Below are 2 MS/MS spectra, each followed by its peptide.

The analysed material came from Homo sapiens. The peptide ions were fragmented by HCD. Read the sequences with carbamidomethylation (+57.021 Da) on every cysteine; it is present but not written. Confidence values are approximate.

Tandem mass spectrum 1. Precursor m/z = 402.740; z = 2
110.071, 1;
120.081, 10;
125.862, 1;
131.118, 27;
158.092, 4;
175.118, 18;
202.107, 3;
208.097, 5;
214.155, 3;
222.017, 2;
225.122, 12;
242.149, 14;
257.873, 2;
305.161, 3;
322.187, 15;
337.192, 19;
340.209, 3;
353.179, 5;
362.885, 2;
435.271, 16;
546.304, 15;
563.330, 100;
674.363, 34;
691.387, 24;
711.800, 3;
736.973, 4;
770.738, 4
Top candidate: LQQLFR (confidence 0.99)
Peak assignments: {"175.118": "y1 +R", "322.187": "y2 +F", "435.271": "y3 +L", "563.330": "y4 +Q", "691.387": "y5 +Q", "242.149": "b2 +LQ", "158.092": "y1-NH3", "305.161": "y2-NH3", "546.304": "y4-NH3", "674.363": "y5-NH3", "225.122": "b2-NH3", "353.179": "b3-NH3", "214.155": "a2", "120.081": "imm. F"}

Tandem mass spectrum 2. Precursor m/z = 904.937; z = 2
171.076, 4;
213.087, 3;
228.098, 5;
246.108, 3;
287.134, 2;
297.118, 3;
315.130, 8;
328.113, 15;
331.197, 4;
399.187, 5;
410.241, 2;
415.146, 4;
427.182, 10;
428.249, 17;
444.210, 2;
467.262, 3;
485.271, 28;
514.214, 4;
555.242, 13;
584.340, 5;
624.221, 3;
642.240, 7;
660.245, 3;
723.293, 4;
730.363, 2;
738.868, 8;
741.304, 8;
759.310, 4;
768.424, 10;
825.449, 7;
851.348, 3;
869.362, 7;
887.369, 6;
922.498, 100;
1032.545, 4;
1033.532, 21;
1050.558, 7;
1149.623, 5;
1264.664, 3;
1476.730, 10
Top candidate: SGTSPDDVQPGPSVGPPSK (confidence 0.99)
Peak assignments: {"331.197": "y3 +PSK", "428.249": "y4 +P", "485.271": "y5 +G", "584.340": "y6 +V", "768.424": "y8 +PS", "825.449": "y9 +G", "922.498": "y10 +P", "1050.558": "y11 +Q", "1149.623": "y12 +V", "1476.730": "y15 +PDD", "738.868": "y15 2+", "246.108": "b3 +SGT", "660.245": "b7", "759.310": "b8 +V", "887.369": "b9 +Q", "410.241": "y4-H2O", "467.262": "y5-H2O", "1032.545": "y11-H2O", "1033.532": "y11-NH3", "730.363": "y15-NH3 2+", "228.098": "b3-H2O", "315.130": "b4-H2O", "642.240": "b7-H2O", "741.304": "b8-H2O", "869.362": "b9-H2O", "213.087": "int. PD", "328.113": "int. PDD", "415.146": "int. SPDD", "427.182": "int. PDDV", "555.242": "int. PDDVQ"}